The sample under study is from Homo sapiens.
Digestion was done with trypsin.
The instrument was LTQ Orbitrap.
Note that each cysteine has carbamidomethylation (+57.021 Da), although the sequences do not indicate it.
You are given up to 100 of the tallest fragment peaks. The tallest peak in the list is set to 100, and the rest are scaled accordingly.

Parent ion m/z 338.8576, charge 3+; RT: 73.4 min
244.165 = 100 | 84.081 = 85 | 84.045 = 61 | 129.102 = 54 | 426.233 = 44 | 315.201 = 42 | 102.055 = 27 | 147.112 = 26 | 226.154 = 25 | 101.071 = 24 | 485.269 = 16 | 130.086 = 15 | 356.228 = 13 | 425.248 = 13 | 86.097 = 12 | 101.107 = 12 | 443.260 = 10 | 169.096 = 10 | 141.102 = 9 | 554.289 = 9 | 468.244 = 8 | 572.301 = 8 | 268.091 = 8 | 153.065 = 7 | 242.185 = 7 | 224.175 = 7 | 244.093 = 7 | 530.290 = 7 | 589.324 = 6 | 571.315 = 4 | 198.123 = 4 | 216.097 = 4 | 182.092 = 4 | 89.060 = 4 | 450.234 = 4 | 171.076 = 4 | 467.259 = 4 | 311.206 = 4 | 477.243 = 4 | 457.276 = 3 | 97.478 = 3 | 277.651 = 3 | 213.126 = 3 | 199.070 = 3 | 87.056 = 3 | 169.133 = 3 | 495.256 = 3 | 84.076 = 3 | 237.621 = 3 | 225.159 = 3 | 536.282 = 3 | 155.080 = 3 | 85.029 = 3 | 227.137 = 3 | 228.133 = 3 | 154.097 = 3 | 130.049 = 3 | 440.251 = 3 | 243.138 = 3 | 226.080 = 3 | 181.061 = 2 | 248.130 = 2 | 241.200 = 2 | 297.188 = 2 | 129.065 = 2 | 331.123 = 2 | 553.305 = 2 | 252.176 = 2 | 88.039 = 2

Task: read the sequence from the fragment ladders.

For precursor m/z 338.8576 and charge 3+: neutral mass 1013.551 Da.

We read the y series from the C-terminus, starting from water plus a proton (19.018):
y1 147.112: +128.094 = K
y2 244.165: +97.053 = P
y3 315.201: +71.036 = A
y4 443.260: +128.059 = Q
y5 530.290: +87.030 = S
The last y ion falls 484.27 short of MH+, which corresponds to a gap (residues unknown)

Start at 1.007 (a proton) and follow the b series from the N-terminus:
b2 242.185: +241.178 = maybe K + L/I; order not shown
b3 356.228: +114.043 = N
b4 485.269: +129.041 = E
b5 572.301: +87.032 = S

Result: {241.178}NESQAPK, incomplete where a mass is shown.

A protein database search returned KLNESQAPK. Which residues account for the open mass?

Gap 241.178 -> KL (241.179)
The peptide's calculated mass is 1013.551 Da.

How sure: confident
Fragment ions: 84.045 -> Imm-E-H2O, 84.081 -> Imm-K-NH3, 86.097 -> Imm-L/I, 87.056 -> Imm-N, 101.071 -> Imm-Q, 101.107 -> a1, 102.055 -> Imm-E, 129.102 -> y1-H2O, 130.086 -> y1-NH3, 141.102 -> internal-AP-CO, 147.112 -> y1, 169.096 -> internal-AP, 216.097 -> internal-SQ, 224.175 -> b2-H2O, 225.159 -> b2-NH3, 226.080 -> internal-NE-H2O, 226.154 -> y2-H2O, 227.137 -> y2-NH3, 228.133 -> internal-LN, 242.185 -> b2, 243.138 -> b4^2+, 244.093 -> internal-NE, 244.165 -> y2, 277.651 -> b5-H2O^2+, 297.188 -> y3-H2O, 315.201 -> y3, 331.123 -> internal-NES, 356.228 -> b3, 425.248 -> y4-H2O, 426.233 -> y4-NH3, 443.260 -> y4, 457.276 -> a4, 467.259 -> b4-H2O, 468.244 -> b4-NH3, 485.269 -> b4, 530.290 -> y5, 554.289 -> b5-H2O, 572.301 -> b5